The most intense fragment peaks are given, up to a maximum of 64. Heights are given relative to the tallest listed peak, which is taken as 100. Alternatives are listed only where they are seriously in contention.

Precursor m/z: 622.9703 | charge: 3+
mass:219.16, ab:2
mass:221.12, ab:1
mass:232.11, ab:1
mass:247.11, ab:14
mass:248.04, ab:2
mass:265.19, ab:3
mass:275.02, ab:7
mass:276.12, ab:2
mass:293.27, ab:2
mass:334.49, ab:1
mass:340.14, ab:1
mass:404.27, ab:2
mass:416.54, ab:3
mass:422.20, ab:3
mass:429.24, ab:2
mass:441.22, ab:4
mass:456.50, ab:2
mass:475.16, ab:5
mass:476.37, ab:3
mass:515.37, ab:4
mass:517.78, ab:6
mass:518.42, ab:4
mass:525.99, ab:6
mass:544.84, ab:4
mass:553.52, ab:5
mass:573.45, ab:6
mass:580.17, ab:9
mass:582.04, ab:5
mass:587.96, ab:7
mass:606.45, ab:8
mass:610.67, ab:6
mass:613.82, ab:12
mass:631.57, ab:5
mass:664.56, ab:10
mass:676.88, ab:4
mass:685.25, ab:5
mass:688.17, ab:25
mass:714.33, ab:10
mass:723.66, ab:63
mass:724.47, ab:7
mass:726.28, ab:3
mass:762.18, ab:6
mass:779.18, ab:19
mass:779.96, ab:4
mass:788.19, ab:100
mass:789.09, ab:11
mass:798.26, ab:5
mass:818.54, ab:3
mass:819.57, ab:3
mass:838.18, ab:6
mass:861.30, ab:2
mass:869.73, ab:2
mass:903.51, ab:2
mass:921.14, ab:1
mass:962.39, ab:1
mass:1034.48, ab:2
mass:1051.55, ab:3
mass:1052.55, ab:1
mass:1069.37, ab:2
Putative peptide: (+42.01)-SYEALVQHVIEDHER (0.75); something else (0.25)
Precursor neutral mass: 1865.889 Da
What each peak is:
mass:219.16, ab:2, ann:n/a
mass:221.12, ab:1, ann:n/a
mass:232.11, ab:1, ann:n/a
mass:247.11, ab:14, ann:b(4)^2
mass:248.04, ab:2, ann:n/a
mass:265.19, ab:3, ann:a(2)
mass:275.02, ab:7, ann:b(2)-18
mass:276.12, ab:2, ann:n/a
mass:293.27, ab:2, ann:b(2)
mass:334.49, ab:1, ann:n/a
mass:340.14, ab:1, ann:n/a
mass:404.27, ab:2, ann:n/a
mass:416.54, ab:3, ann:n/a
mass:422.20, ab:3, ann:b(3)
mass:429.24, ab:2, ann:n/a
mass:441.22, ab:4, ann:y(3)
mass:456.50, ab:2, ann:n/a
mass:475.16, ab:5, ann:b(4)-18
mass:476.37, ab:3, ann:n/a
mass:515.37, ab:4, ann:n/a
mass:517.78, ab:6, ann:y(8)^2
mass:518.42, ab:4, ann:n/a
mass:525.99, ab:6, ann:n/a
mass:544.84, ab:4, ann:n/a
mass:553.52, ab:5, ann:n/a
mass:573.45, ab:6, ann:n/a
mass:580.17, ab:9, ann:y(14)^3
mass:582.04, ab:5, ann:y(9)^2
mass:587.96, ab:7, ann:n/a
mass:606.45, ab:8, ann:b(5)
mass:610.67, ab:6, ann:n/a
mass:613.82, ab:12, ann:n/a
mass:631.57, ab:5, ann:y(10)^2
mass:664.56, ab:10, ann:n/a
mass:676.88, ab:4, ann:n/a
mass:685.25, ab:5, ann:y(5)
mass:688.17, ab:25, ann:y(11)^2
mass:714.33, ab:10, ann:b(12)^2 or y(12)-18^2
mass:723.66, ab:63, ann:y(12)^2
mass:724.47, ab:7, ann:n/a
mass:726.28, ab:3, ann:n/a
mass:762.18, ab:6, ann:n/a
mass:779.18, ab:19, ann:y(13)-18^2 or y(13)-17^2
mass:779.96, ab:4, ann:n/a
mass:788.19, ab:100, ann:y(13)^2
mass:789.09, ab:11, ann:n/a
mass:798.26, ab:5, ann:y(6)
mass:818.54, ab:3, ann:n/a
mass:819.57, ab:3, ann:n/a
mass:838.18, ab:6, ann:n/a
mass:861.30, ab:2, ann:n/a
mass:869.73, ab:2, ann:n/a
mass:903.51, ab:2, ann:n/a
mass:921.14, ab:1, ann:n/a
mass:962.39, ab:1, ann:n/a
mass:1034.48, ab:2, ann:y(8)
mass:1051.55, ab:3, ann:b(9)-18
mass:1052.55, ab:1, ann:b(9)-18 13C
mass:1069.37, ab:2, ann:n/a

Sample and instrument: The biological source of the sample is Homo sapiens. The study asks how the paralogous pseudokinases NRBP1 and NRBP2 regulate LINE1 retrotransposition. Endogenous NRBP1/2 was immunoprecipitated from MCF-7 cells with an antibody recognising both proteins and compared with a normal rabbit IgG control, in three replicates, to define the interactome. The sample: strain: MCF-7; material: cells; extract: immunoprecipitate, in-gel trypsin digest. Proteolysis: trypsin. The fragment scans are low resolution (about ±0.5 m/z).